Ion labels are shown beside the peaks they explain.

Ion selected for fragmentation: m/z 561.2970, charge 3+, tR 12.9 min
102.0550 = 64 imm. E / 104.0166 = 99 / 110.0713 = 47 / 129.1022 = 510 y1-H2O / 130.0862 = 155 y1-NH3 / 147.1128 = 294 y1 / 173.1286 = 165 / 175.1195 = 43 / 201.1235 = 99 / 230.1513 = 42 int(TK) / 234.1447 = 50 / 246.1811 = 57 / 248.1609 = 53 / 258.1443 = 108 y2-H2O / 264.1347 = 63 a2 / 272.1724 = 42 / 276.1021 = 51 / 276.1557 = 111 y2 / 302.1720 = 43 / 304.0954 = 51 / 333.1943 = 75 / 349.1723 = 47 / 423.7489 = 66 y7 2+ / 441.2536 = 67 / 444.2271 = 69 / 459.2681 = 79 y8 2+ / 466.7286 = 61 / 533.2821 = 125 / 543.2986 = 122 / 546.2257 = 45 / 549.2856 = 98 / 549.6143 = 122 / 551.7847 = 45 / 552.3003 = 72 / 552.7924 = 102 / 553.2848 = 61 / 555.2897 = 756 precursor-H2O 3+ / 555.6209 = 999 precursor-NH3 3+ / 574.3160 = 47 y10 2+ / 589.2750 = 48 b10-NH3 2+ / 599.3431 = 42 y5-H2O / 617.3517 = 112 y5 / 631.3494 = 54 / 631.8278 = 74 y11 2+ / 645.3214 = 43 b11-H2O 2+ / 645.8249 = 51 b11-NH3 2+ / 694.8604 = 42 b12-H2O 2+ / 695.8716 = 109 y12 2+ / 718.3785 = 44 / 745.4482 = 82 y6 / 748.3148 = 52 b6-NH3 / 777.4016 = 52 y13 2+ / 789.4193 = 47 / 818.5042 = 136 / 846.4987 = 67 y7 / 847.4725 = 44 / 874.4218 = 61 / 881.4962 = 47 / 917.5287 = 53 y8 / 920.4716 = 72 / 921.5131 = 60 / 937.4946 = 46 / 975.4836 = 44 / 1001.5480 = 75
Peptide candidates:
  QYKDTEATKELVEK - 0.99
Calculated mass: 1680.8570 Da
Precursor error: +7.2 ppm
Matched intensity: 61%
Cleavages seen: 10 of 13
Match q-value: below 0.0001
Protein: Glycosyl hydrolase BNR repeat-containing protein (Celly_1541, F0R9N3)
Location: 920-933
Order not fixed by the main ion series: T5-E6, E10-V12

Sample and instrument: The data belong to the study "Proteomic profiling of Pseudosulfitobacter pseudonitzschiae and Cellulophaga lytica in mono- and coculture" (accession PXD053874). Species listed for the study: Cellulophaga lytica and Pseudosulfitobacter pseudonitzschiae. The sample: material: cells from agar colonies; medium: RMAR agar (1.2% agar). Proteins were subjected to digestion with trypsin. Instrument: Orbitrap Exploris 480; fragmentation: HCD.